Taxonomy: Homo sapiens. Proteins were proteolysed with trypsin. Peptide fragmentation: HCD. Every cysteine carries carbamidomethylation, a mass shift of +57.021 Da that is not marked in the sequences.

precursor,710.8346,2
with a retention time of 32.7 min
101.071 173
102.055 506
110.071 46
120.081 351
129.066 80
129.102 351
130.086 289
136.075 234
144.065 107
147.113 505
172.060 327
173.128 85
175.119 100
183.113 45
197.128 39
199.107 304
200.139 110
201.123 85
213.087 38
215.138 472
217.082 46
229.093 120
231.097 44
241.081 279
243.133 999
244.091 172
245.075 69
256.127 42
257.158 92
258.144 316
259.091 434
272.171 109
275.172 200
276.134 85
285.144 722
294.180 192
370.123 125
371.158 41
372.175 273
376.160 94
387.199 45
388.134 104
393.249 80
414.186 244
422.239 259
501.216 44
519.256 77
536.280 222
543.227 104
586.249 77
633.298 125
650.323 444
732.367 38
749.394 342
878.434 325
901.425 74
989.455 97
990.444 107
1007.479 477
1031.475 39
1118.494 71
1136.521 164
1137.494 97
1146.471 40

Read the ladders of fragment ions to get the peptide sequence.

For precursor m/z 710.8346 and charge 2+: neutral mass 1419.655 Da.

Series: y; read from: C-terminus; start: water plus a proton (19.018):
y1 147.113: +128.095 = K
y2 275.172: +128.059 = Q
y3 422.239: +147.067 = F
y4 536.280: +114.041 = N
y5 650.323: +114.043 = N
y6 749.394: +99.071 = V
y7 878.434: +129.040 = E
y8 1007.479: +129.045 = E
y9 1136.521: +129.042 = E
Subtract the last y ion from the whole peptide (MH+): 284.14 = a gap consistent with F + H, or Q + R

b ions in order from the N-terminus, measured from a proton (1.007):
b(n) 172.060: +171.053 = a gap consistent with G + N
b(n) 285.144: +113.084 = L/I
b(n) 414.186: +129.042 = E
b(n) 543.227: +129.041 = E

That gives <171.053>LEEEVNNFQK; these steps do not settle the rest. L = Leu or Ile.

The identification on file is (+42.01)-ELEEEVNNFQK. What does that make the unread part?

171.053 Da is (+42.01)-E, whose residues add up to 171.053.
The peptide's calculated mass is 1419.652 Da.

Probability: 99%
Matched peaks:
  101.07 immonium Q
  102.06 immonium E
  120.08 immonium F
  129.10 y1-H2O
  130.09 y1-NH3
  144.07 a1
  147.11 y1
  172.06 b1
  215.14 internal LE-CO
  229.09 internal NN
  231.10 internal EE-CO
  241.08 internal EE-H2O
  243.13 internal LE
  257.16 y2-H2O
  258.14 y2-NH3
  259.09 internal EE
  275.17 y2
  276.13 internal FQ
  285.14 b2
  370.12 internal EEE-H2O
  372.18 internal LEE
  376.16 internal NNF
  388.13 internal EEE
  414.19 b3
  422.24 y3
  501.22 internal LEEE
  519.26 y4-NH3
  536.28 y4
  543.23 b4
  633.30 y5-NH3
  650.32 y5
  732.37 y6-NH3
  749.39 y6
  878.43 y7
  989.46 y8-H2O
  990.44 y8-NH3
  1007.48 y8
  1136.52 y9